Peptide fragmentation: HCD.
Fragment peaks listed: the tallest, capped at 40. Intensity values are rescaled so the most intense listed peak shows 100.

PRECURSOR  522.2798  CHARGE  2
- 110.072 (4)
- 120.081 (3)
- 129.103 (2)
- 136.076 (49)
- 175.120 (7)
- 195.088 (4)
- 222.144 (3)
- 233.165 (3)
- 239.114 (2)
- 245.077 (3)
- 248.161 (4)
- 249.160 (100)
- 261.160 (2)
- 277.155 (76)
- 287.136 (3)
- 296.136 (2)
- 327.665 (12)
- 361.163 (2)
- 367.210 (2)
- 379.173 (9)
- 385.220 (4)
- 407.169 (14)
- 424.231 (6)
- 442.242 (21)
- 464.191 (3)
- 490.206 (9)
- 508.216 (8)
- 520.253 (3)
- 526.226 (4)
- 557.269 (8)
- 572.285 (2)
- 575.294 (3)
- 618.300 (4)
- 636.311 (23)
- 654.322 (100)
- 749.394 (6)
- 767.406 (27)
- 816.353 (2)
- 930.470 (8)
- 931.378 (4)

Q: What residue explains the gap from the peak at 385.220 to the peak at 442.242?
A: The residue mass of glycine (G) is 57.021, which matches the gap of 57.022.

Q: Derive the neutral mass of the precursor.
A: 1042.545 Da, found by subtracting 1.00728 from the m/z and multiplying the difference by 2.

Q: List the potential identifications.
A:
1. IYIPDGHTK [99%]

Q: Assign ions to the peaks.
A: y2 248.161, y3 385.220, y4 442.242, y5 557.269, y6 654.322, y6^2 327.665, y7 767.406, y8 930.470, b2 277.155, y1-18 129.103, y3-18 367.210, y4-18 424.231, y6-18 636.311, y7-18 749.394, a2 249.160, int. GH 195.088, int. HT 239.114, int. GHT 296.136, int. PDGH 407.169, int. PDGHT 508.216, imm. H 110.072, imm. Y 136.076

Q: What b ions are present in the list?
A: b2.

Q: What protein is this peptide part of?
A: Bifunctional glutamate/proline--tRNA ligase (EPRS1, P07814), residues 700 to 708.

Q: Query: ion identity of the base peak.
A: m/z 654.322 is due to y6, that is, the last 6 residues (PDGHTK), charge 1+.

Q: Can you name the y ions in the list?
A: y2, y3, y4, y5, y6, y7 and y8.